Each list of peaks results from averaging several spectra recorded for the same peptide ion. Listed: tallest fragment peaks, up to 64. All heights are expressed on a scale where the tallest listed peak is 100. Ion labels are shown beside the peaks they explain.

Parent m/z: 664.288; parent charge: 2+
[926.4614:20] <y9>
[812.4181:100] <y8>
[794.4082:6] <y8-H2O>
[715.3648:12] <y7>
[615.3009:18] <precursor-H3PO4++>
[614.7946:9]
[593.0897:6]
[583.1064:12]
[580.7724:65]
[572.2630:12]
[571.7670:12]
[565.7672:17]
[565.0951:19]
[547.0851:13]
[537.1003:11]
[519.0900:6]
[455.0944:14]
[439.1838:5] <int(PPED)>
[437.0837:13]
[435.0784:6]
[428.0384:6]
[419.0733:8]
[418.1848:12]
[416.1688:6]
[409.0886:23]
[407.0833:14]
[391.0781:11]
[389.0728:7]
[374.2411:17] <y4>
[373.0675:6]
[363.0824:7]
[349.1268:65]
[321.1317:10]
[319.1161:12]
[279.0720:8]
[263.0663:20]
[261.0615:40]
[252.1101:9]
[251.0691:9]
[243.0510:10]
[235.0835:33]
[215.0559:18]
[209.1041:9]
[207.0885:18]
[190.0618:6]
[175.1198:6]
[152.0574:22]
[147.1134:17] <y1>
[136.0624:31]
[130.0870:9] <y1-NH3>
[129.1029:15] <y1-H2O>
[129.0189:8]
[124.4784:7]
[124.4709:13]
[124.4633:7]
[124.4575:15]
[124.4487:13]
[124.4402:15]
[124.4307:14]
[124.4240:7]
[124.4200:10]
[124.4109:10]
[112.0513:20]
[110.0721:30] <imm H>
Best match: PSH[+79.9663]NPPEDGGIK - 99%
Modified residues: phosphorylation on H3 | Molecular formula: C53H83N16O22P | Matched intensity: 24% | Bonds covered: 5 of 11 | Stretches of unproven order: P1-H3, P6-D8, G9-I11

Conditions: The analysed material came from Escherichia coli. Acquired with HCD fragmentation.